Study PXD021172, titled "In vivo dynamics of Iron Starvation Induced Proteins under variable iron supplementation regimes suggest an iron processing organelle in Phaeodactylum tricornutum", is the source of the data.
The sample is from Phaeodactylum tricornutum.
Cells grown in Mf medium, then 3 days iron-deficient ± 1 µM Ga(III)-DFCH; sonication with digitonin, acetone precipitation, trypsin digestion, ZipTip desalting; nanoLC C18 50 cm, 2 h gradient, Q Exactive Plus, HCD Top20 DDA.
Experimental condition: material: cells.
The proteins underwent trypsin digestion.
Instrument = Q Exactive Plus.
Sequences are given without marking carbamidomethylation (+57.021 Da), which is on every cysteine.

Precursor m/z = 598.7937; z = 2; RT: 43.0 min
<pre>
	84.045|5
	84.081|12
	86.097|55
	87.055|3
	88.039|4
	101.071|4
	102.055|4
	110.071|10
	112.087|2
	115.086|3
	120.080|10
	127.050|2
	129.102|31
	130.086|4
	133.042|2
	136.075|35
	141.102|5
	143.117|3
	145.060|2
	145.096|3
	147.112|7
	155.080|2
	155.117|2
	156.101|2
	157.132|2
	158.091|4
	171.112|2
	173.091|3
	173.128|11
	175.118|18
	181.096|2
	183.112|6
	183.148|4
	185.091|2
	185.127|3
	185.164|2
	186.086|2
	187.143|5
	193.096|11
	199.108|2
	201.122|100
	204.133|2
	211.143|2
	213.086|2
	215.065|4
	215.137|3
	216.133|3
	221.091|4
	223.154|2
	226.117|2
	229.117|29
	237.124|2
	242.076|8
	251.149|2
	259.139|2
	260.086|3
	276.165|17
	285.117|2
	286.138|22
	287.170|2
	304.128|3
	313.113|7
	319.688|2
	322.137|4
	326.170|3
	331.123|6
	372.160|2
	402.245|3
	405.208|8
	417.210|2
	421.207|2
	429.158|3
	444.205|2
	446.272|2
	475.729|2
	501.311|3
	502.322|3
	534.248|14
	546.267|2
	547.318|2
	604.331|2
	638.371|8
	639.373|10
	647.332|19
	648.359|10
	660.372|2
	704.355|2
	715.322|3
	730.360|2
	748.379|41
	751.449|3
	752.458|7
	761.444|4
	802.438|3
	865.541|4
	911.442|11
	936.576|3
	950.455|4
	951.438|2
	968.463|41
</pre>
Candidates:
1. DLGYTLEETR, 99%
Chemical formula: C51H81N13O20; Error: +0.6 ppm; Intensity explained: 63%; Backbone bonds with an ion: 8 of 9; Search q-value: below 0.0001; Protein: Cation-transporting P-type ATPase N-terminal domain-containing protein (PHATRDRAFT_23629, B7GCD8); Position in protein: 835-844; Neutral mass: 1195.573 Da; Residues the ladder does not order: D1-L2
Peak labels: 84.045 E-H2O immonium, 86.097 L/I immonium, 88.039 a(1), 102.055 E immonium, 112.087 R-NH3 immonium, 136.075 Y immonium, 143.117 internal LG-CO, 158.091 y(1)-NH3, 171.112 internal LG, 175.118 y(1), 187.143 internal TL-CO, 193.096 internal GY-CO, 201.122 a(2), 215.137 internal TL, 221.091 internal GY, 229.117 b(2), 259.139 y(2)-NH3, 276.165 y(2), 286.138 b(3), 304.128 internal GYT-H2O, 322.137 internal GYT, 405.208 y(3), 475.729 y(8)-H2O(2+), 534.248 y(4), 647.332 y(5), 748.379 y(6), 911.442 y(7), 950.455 y(8)-H2O, 951.438 y(8)-NH3, 968.463 y(8)